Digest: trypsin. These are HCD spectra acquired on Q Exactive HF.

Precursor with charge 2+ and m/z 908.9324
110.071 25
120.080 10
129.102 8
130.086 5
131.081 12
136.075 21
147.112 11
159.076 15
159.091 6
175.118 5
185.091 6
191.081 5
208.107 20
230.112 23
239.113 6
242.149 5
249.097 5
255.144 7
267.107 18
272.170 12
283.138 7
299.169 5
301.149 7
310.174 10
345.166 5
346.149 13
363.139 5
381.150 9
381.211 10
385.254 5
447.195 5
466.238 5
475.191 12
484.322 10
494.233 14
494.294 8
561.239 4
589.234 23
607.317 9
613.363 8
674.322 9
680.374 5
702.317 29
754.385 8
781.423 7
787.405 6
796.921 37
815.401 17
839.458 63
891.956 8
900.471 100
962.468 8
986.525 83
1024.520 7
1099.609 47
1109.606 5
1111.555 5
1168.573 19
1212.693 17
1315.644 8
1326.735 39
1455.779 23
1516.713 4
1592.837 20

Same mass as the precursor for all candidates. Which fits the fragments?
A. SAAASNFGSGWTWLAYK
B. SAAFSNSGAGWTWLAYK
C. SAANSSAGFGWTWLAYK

Candidate A. b and y ions that find a matching peak: 14 for A, 9 for B and 9 for C.

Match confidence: 99%
Fragment annotation: 120.080 imm F, 129.102 y1-18, 130.086 y1-17, 131.081 a2, 136.075 imm Y, 147.112 y1, 159.076 b2, 159.091 imm W, 230.112 b3, 283.138 b4-18, 301.149 b4, 310.174 y2, 381.211 y3, 494.294 y4, 680.374 y5, 781.423 y6, 1024.520 y8, 1111.555 y9, 1168.573 y10, 1315.644 y11, 1516.713 y13